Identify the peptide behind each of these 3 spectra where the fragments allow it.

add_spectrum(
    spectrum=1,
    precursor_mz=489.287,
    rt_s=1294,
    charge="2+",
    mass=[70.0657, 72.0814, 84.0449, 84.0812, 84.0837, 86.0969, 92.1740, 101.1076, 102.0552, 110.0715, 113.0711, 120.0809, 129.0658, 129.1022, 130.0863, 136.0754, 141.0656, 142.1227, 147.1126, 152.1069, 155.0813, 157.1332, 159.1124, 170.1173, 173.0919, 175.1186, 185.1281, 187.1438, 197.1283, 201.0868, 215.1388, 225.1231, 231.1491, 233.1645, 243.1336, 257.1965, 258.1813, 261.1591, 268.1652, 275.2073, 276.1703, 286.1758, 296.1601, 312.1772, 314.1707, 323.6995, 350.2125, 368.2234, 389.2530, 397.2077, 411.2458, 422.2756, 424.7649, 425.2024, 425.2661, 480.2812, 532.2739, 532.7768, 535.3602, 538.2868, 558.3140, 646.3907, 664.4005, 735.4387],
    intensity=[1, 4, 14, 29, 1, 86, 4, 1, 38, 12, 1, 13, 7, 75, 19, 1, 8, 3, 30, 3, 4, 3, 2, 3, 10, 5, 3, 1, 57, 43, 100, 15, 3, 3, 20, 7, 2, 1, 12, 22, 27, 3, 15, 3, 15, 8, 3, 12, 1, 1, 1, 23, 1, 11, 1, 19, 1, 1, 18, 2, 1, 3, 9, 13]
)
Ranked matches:
1) ELAEIFKK | 99%
Mods: none
Measured neutral mass: 976.559 Da
Interpreted peaks: imm E-H2O at 84.0449; imm K-NH3 at 84.0812; imm L/I at 86.0969; imm K at 101.1076; a1 at 102.0552; imm F at 120.0809; y1-H2O at 129.1022; y1-NH3 at 130.0863; y1 at 147.1126; internal LA-CO at 157.1332; internal AE-CO at 173.0919; internal LA at 185.1281; internal AE at 201.0868; a2 at 215.1388; b2-H2O at 225.1231; internal IF-CO at 233.1645; b2 at 243.1336; y2-H2O at 257.1965; y2-NH3 at 258.1813; internal IF at 261.1591; y2 at 275.2073; internal FK at 276.1703; a3 at 286.1758; b3-H2O at 296.1601; b3 at 314.1707; y5-H2O²⁺ at 323.6995; y6²⁺ at 368.2234; internal IFK at 389.2530; y3 at 422.2756; y7²⁺ at 424.7649; b4-H2O at 425.2024; y7²⁺+i at 425.2661; p-H2O²⁺ at 480.2812; y4 at 535.3602; b5-H2O at 538.2868; y5-H2O at 646.3907; y5 at 664.4005; y6 at 735.4387

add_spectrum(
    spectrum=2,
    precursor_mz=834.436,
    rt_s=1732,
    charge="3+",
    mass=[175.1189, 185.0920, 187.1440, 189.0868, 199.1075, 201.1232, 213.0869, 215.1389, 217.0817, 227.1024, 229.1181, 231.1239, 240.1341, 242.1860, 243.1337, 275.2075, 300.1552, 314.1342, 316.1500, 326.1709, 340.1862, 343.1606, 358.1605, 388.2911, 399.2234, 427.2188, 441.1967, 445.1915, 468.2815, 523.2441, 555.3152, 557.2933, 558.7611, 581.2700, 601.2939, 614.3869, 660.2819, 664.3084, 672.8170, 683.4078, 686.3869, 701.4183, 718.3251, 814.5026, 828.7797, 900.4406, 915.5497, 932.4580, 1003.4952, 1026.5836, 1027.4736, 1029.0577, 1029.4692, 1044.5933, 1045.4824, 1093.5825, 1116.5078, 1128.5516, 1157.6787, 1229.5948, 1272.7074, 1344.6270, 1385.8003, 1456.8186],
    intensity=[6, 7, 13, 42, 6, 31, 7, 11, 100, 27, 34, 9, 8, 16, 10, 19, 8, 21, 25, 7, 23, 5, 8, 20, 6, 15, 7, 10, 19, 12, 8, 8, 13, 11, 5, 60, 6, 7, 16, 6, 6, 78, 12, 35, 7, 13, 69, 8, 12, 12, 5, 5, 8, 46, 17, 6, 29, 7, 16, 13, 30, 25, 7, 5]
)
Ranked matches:
1) SEVENTQKEAIDLETISPELKK | 99%
Mods: none
Measured neutral mass: 2500.286 Da
Interpreted peaks: internal SP at 185.0920; internal TI-CO at 187.1440; a2 at 189.0868; internal PE-CO at 199.1075; internal IS at 201.1232; internal TI at 215.1389; b2 at 217.0817; internal PE at 227.1024; internal EV at 229.1181; internal LK at 242.1860; internal LE at 243.1337; y2 at 275.2075; internal AID at 300.1552; internal SPE at 314.1342; b3 at 316.1500; internal PEL at 340.1862; internal VEN at 343.1606; internal EVE at 358.1605; y3 at 388.2911; internal TISP at 399.2234; internal ISPE at 427.2188; b4 at 445.1915; internal PELK at 468.2815; b9²⁺ at 523.2441; b10²⁺ at 558.7611; y5 at 614.3869; b6 at 660.2819; b12-NH3²⁺ at 664.3084; b12²⁺ at 672.8170; y6-H2O at 683.4078; y6 at 701.4183; y7 at 814.5026; y8 at 915.5497; y9-H2O at 1026.5836; b9-H2O at 1027.4736; y18²⁺ at 1029.0577; y9 at 1044.5933; b9 at 1045.4824; y19²⁺ at 1093.5825; b10 at 1116.5078; y10 at 1157.6787; b11 at 1229.5948; y11 at 1272.7074; b12 at 1344.6270; y13 at 1456.8186

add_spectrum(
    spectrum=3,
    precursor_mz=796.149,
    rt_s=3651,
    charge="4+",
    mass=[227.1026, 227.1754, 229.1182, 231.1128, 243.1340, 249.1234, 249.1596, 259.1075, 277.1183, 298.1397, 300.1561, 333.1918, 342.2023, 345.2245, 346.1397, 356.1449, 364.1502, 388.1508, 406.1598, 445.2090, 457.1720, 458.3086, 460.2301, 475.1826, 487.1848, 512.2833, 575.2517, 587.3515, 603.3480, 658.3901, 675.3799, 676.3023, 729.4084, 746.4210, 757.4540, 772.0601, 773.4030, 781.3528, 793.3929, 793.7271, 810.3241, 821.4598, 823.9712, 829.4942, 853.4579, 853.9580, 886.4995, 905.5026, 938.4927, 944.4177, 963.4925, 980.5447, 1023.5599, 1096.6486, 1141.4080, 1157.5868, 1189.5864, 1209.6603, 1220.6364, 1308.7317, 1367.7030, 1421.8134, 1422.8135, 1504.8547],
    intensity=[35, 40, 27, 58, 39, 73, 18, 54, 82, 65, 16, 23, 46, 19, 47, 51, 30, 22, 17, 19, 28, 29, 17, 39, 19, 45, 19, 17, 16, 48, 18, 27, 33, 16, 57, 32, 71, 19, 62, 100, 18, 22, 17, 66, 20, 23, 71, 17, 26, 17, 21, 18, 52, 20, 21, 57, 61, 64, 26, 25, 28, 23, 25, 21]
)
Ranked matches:
1) VIEFESVPEEMWHM(+15.99)LVSVHEVAEIAVR | 70%
2) VIEFESVPEEM(+15.99)WHMLVSVHEVAEIAVR | 25%
Measured neutral mass: 3180.567 Da
Interpreted peaks (best match): internal EVA at 300.1561; b3 at 342.2023; y3 at 345.2245; internal FES-H2O at 346.1397; internal PEE at 356.1449; internal FES at 364.1502; internal EFE-H2O at 388.1508; internal EFE at 406.1598; y4 at 458.3086; internal PEEM at 487.1848; y9²⁺ at 512.2833; y5 at 587.3515; y6 at 658.3901; y7 at 757.4540; y20³⁺ at 793.3929; y20³⁺+i at 793.7271; internal PEEMWH at 810.3241; y15-CH4SO²⁺ at 821.4598; y15²⁺ at 853.4579; y15²⁺+i at 853.9580; y8 at 886.4995; y9 at 1023.5599; y20-CH4SO²⁺ at 1157.5868; y20²⁺ at 1189.5864; y11 at 1209.6603; y12 at 1308.7317; y13 at 1421.8134; y13+i at 1422.8135; y14-CH4SO at 1504.8547

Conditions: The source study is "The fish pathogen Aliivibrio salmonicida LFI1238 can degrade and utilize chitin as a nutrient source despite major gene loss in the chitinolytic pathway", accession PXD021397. The sample was taken from Aliivibrio salmonicida LFI1238. The sample: strain: LFI1238; medium: minimal medium with 1% beta-chitin as sole carbon source; time: mid-exponential phase. The peptides come from proteins digested with trypsin. Data were collected with HCD fragmentation on Q Exactive.